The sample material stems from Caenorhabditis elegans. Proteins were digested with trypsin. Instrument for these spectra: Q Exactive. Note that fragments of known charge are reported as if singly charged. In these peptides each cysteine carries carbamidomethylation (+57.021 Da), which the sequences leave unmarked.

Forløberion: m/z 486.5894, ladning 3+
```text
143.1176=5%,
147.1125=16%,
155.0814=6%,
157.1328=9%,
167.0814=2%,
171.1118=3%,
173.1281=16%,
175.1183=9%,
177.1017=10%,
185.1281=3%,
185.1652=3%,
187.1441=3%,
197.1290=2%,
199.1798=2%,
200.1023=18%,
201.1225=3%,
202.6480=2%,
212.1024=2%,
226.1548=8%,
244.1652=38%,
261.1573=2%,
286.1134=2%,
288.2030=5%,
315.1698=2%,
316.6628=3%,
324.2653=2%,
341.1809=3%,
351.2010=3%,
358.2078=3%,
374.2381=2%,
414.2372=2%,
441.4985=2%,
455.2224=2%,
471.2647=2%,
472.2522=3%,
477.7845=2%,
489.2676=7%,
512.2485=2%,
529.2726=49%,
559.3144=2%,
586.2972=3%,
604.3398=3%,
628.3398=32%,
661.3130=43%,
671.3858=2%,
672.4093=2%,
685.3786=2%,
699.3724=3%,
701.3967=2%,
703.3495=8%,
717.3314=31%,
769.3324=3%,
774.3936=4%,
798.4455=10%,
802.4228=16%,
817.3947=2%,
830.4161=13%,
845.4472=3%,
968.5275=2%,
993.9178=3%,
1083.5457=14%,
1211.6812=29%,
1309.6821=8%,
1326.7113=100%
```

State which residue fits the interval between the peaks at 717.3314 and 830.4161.
The gap amounts to 113.0847; the matching residue is leucine or isoleucine (L/I) at residue mass 113.0841.

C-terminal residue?
That is lysine (K).

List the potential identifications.
1) MN(deam)GRTVGIVGNNPK | 0.95

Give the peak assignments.
y13 at 1326.7113; y5 at 529.2726; y2 at 244.1652; y6 at 628.3398; b7 at 717.3314; y12 at 1211.6812; a8 at 802.4228; y1 at 147.1125; internal TV-CO at 173.1281; b8 at 830.4161; y8 at 798.4455; y2-H2O at 226.1548; y13-NH3 at 1309.6821; internal GI-CO at 143.1176; y3 at 358.2078; internal GI at 171.1118; internal TV at 201.1225; y4 at 472.2522; y3-NH3 at 341.1809; y5-NH3 at 512.2485; y4-NH3 at 455.2224; internal GNN at 286.1134; internal NP at 212.1024

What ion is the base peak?
m/z 1326.7113 corresponds to y13, i.e. the last 13 residues (NGRTVGIVGNNPK), charge 1+.

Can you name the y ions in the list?
y1, y2, y3, y4, y5, y6, y8, y12 and y13.

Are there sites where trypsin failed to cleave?
Yes, 1: after R4.